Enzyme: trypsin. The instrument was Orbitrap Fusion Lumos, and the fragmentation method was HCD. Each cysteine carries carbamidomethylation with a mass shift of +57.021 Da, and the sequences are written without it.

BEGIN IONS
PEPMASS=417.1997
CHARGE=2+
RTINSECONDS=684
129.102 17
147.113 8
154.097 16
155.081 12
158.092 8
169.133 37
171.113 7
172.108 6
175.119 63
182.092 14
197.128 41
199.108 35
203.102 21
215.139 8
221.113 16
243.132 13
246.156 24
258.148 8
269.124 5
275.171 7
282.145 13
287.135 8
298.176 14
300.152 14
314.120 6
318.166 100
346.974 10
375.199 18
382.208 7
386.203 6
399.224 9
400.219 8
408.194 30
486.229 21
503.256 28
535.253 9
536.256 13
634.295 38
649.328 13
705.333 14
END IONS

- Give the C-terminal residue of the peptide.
  That is arginine (R).

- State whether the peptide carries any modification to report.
  None to report.

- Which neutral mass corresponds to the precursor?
  Result 832.385 Da; calc: (m/z − 1.00728) × 2.

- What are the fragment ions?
  y1 at 175.119, y2 at 246.156, y3 at 375.199, y4 at 503.256, y5 at 634.295, y6 at 705.333, y1-NH3 at 158.092, y4-NH3 at 486.229, b2-H2O at 182.092, b3-NH3 at 314.120, a2 at 172.108, p-H2O++ at 408.194

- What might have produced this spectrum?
  1. QAMQEAR	0.99